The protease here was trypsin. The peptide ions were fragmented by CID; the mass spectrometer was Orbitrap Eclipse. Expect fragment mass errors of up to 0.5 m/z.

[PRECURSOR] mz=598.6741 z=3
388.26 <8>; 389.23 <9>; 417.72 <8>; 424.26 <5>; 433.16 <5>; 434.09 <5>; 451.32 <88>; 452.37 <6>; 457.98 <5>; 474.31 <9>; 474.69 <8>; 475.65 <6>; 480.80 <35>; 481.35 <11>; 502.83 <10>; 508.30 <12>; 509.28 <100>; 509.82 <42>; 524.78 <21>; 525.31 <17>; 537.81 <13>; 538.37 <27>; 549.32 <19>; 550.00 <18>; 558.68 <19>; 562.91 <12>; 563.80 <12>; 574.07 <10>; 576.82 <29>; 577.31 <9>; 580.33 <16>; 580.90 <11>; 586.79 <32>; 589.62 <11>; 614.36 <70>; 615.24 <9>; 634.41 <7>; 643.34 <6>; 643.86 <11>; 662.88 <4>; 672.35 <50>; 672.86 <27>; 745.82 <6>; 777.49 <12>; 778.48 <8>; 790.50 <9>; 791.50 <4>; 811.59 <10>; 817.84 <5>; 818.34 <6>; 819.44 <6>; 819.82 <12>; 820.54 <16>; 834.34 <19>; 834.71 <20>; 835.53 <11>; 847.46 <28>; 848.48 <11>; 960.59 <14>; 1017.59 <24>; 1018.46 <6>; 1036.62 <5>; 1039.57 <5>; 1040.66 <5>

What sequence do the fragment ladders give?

Charge 3+ and m/z 598.6741 put the neutral mass of the precursor at 1793.000 Da.

y-ion ladder, read starting at the C-terminus, from H2O plus a proton (19.018):
y1 451.32: +432.30 = K(+304.21)
y2 614.36: +163.04 = Y
y3 777.49: +163.13 = Y
y4 834.34: +56.85 = G
Step from the final y ion to the whole peptide (MH+): 959.67 = an unresolved gap

The b-ion series, read from the N-terminus, with a start of 1.007 (one proton):
b 790.50: +789.49 = an unresolved gap
b 847.46: +56.96 = G
b 960.59: +113.13 = L/I
b 1017.59: +57.00 = G
Remaining mass between the last b ion and MH+ - H2O: 758.41 = an unresolved gap

Putting the steps together: <789.49>GLGYYK(+304.21). This is not a full sequence. L = Leu or Ile.

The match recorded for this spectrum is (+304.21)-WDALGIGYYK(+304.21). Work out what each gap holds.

(+304.21)-WDAL accounts for the 789.49 gap (calc. 789.435).
The whole peptide comes to 1793.001 Da, against 1793.000 measured.

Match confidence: 0.99
Explained peaks: y1 = 451.32; y2 = 614.36; y3 = 777.49; y3^2+ = 389.23; y4 = 834.34; y4^2+ = 417.72; y5^2+ = 474.31; y6^2+ = 502.83; b4 = 790.50; b5 = 847.46; b5^2+ = 424.26; b6 = 960.59; b6^2+ = 480.80; b7 = 1017.59; b7^2+ = 509.28; b9^2+ = 672.35; y9-H2O^2+ = 643.34; y1 isotope = 452.37; y2 isotope = 615.24; b4 isotope = 791.50; b5 isotope = 848.48; b7 isotope = 1018.46